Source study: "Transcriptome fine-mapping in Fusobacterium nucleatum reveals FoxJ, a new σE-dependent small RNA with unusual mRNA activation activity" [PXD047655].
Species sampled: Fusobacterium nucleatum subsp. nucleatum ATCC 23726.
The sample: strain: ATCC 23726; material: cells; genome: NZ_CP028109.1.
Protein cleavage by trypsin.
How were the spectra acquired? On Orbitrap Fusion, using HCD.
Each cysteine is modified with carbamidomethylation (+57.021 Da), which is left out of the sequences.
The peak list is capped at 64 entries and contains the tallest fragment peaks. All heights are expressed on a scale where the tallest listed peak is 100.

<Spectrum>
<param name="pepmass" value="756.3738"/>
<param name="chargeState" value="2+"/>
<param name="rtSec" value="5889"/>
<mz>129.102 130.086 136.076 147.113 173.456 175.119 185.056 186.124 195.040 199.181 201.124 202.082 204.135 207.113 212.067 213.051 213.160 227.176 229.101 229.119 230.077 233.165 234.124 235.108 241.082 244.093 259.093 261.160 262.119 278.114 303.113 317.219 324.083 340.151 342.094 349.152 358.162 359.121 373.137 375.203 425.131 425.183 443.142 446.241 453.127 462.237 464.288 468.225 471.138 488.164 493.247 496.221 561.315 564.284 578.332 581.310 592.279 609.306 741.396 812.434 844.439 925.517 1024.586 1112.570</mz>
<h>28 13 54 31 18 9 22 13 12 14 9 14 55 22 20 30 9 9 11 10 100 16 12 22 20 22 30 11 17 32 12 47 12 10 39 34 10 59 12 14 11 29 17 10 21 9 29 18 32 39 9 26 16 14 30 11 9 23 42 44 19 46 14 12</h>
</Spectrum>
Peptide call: DNEEVLAYNFIGK
Match probability: 99%
Calculated mass: 1510.7304 Da; Mass error: +1.8 ppm; Backbone bonds with an ion: 11 of 12; Organism: Fusobacterium nucleatum; Precursor neutral mass: 1510.733 Da; Residues whose order the peaks leave open: D1-N2
Assigned peaks:
- 147.113: y1
- 204.135: y2
- 317.219: y3
- 464.288: y4
- 578.332: y5
- 741.396: y6
- 812.434: y7
- 925.517: y8
- 1024.586: y9
- 230.077: b2
- 359.121: b3
- 488.164: b4
- 129.102: y1-H2O
- 130.086: y1-NH3
- 186.124: y2-H2O
- 212.067: b2-H2O
- 213.051: b2-NH3
- 342.094: b3-NH3
- 471.138: b4-NH3
- 202.082: a2
- 201.124: int. EV-CO
- 207.113: int. AY-CO
- 213.160: int. VL
- 229.119: int. EV
- 233.165: int. FI-CO
- 234.124: int. NF-CO
- 235.108: int. AY
- 241.082: int. EE-H2O
- 244.093: int. NE
- 259.093: int. EE
- 261.160: int. FI
- 262.119: int. NF
- 278.114: int. YN
- 340.151: int. EEV-H2O
- 349.152: int. AYN
- 358.162: int. EEV
- 373.137: int. NEE
- 375.203: int. NFI
- 425.183: int. YNF
- 462.237: int. LAYN
- 496.221: int. AYNF
- 136.076: imm(Y)